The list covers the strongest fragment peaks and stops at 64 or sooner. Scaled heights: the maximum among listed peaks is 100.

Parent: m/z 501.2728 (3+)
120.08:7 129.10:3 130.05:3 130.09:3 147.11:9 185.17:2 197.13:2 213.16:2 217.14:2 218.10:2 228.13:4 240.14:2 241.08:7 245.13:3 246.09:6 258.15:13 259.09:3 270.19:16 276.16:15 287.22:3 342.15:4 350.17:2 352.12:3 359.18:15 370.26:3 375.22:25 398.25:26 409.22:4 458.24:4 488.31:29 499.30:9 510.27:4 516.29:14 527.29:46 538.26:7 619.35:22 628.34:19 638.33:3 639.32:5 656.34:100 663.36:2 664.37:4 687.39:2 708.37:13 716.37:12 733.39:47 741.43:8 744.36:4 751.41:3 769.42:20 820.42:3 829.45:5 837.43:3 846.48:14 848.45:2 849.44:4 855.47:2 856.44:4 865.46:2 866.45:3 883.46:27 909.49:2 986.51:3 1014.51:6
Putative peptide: RLQEELNMLVEK
ID confidence: 0.99
Could also be: none
Modified residues: none
Precursor error: -0.3 ppm
Share of listed intensity explained: 85%
Bonds covered: 10 of 11
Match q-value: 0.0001
Precursor neutral mass: 1500.797 Da
Order taken from the database: R1-L2
What each peak is: 147.11 (y1); 276.16 (y2); 375.22 (y3); 488.31 (y4); 619.35 (y5); 733.39 (y6); 846.48 (y7); 270.19 (b2); 398.25 (b3); 527.29 (b4); 656.34 (b5); 769.42 (b6); 883.46 (b7); 1014.51 (b8); 129.10 (y1-H2O); 130.09 (y1-NH3); 258.15 (y2-H2O); 716.37 (y6-NH3); 829.45 (y7-NH3); 510.27 (b4-NH3); 638.33 (b5-H2O); 639.32 (b5-NH3); 751.41 (b6-H2O); 865.46 (b7-H2O); 866.45 (b7-NH3); 370.26 (a3); 499.30 (a4); 628.34 (a5); 741.43 (a6); 855.47 (a7); 986.51 (a8); 185.17 (internal-LV-CO); 213.16 (internal-LV); 217.14 (internal-ML-CO); 218.10 (internal-NM-CO); 228.13 (internal-LN); 241.08 (internal-EE-H2O); 245.13 (internal-ML); 246.09 (internal-NM); 259.09 (internal-EE); 359.18 (internal-LNM); 458.24 (internal-NMLV)

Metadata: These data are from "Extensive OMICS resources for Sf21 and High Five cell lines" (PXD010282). The study's record names Spodoptera frugiperda and Trichoplusia ni. The digesting enzyme was trypsin. Peaks come from MaxQuant's processed lists, in which most multiply charged fragments are given as 1+.